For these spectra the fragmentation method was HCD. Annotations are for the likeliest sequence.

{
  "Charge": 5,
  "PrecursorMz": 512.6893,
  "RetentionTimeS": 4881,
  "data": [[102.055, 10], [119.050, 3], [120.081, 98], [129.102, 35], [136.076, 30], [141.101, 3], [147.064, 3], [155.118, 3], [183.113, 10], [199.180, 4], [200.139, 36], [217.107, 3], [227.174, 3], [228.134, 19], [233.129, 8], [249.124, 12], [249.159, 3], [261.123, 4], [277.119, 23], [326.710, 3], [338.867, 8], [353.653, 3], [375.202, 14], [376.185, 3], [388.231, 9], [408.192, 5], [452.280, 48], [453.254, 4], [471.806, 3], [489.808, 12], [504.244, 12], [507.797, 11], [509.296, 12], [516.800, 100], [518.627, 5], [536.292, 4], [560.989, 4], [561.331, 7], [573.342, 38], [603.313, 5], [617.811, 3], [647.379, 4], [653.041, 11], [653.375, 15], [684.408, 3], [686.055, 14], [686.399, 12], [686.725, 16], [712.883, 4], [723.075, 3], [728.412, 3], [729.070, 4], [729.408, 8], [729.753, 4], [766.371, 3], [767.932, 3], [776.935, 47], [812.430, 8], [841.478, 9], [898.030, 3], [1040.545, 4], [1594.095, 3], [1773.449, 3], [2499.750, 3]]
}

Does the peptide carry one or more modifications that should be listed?
None to report.

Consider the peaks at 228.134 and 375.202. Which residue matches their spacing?
Taking the difference yields 147.068, in agreement with phenylalanine (F), residue mass 147.068.

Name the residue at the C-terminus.
Lysine (K)

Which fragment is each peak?
y_7++ 452.280
y_8++ 516.800
y_9++ 573.342
y_11++ 728.412
y_12++ 776.935
y_13+++ 560.989
y_15+++ 653.041
y_16+++ 686.055
y_17+++ 729.070
b_2 228.134
b_3 375.202
b_4 504.244
b_5 603.313
b_6 766.371
y_1-H2O 129.102
y_8-H2O++ 507.797
y_12-H2O++ 767.932
a_2 200.139
int PY-CO 233.129
int FE-CO 249.124
int PY 261.123
int FE 277.119
int FEV 376.185
int PYF 408.192
imm. E 102.055
imm. F 120.081
imm. Y 136.076
y_15+++ 13C 653.375
y_17+++ 13C 729.408

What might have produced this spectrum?
NLFEVYLKPYFLEAYRPIRK
Match confidence: 99%
Also possible: -

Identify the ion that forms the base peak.
mz=516.800; ion=y_8++; description=the last 8 residues (EAYRPIRK), charge 2+